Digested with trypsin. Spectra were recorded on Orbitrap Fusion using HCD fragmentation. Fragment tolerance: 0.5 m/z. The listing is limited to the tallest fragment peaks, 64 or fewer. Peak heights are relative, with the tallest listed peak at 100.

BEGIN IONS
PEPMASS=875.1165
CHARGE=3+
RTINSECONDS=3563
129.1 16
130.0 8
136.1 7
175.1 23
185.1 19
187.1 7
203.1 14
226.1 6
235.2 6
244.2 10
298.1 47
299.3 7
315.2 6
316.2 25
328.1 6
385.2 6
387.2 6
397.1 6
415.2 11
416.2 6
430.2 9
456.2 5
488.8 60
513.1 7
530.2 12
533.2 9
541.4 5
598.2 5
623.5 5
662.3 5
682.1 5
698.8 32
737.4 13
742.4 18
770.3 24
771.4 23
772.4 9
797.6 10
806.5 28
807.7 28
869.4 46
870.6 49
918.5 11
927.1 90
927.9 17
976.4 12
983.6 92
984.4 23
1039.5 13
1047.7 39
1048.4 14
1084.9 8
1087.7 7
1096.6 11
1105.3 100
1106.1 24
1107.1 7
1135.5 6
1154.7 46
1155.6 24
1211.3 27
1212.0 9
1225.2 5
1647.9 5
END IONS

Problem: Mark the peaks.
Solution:
  175.1 y1 +R
  533.2 y4 +TQE
  662.3 y5 +E
  976.4 y8 +SRA
  488.8 y8²⁺
  742.4 y13²⁺
  806.5 y14²⁺ +Q
  870.6 y15²⁺ +Q
  927.1 y16²⁺ +L
  983.6 y17²⁺ +L
  1047.7 y18²⁺ +K
  1105.3 y19²⁺ +D
  737.4 y19³⁺
  1154.7 y20²⁺ +V
  770.3 y20³⁺
  1211.3 y21²⁺ +L
  807.7 y21³⁺
  203.1 b2 +TT
  316.2 b3 +L
  415.2 b4 +V
  530.2 b5 +D
  1647.9 b15
  1225.2 b22²⁺
  797.6 y14-H2O²⁺
  185.1 b2-H2O
  298.1 b3-H2O
  397.1 b4-H2O
  1087.7 b20-H2O²⁺
  387.2 a4
  698.8 y12²⁺ or y18³⁺
  869.4 precursor-H2O³⁺

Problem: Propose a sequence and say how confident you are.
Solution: TTLVDKLLQQSGTFDSRAETQER
Est. probability: 0.99